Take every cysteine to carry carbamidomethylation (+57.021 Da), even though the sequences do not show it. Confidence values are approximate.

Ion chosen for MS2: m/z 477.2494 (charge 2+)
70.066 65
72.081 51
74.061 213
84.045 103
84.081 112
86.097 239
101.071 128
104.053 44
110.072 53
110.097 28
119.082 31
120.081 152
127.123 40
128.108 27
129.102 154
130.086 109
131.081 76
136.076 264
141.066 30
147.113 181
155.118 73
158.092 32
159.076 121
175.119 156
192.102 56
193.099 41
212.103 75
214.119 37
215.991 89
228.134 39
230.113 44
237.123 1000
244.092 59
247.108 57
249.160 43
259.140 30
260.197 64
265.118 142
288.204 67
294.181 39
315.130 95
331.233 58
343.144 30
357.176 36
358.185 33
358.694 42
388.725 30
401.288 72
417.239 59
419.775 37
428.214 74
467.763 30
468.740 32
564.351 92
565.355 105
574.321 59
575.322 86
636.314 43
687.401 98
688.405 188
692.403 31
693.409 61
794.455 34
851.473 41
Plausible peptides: no confident match
Observed mass: 952.484 Da

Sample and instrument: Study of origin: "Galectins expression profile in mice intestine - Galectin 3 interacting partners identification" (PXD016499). Sample source (organism): Mus musculus. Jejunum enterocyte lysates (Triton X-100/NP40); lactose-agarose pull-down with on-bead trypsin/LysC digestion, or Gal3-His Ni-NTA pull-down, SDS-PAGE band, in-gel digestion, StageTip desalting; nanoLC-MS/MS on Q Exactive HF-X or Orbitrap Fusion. Experimental condition: strain: C57BL/6; material: jejunum enterocytes. The proteins were cleaved with trypsin. Acquired with HCD fragmentation.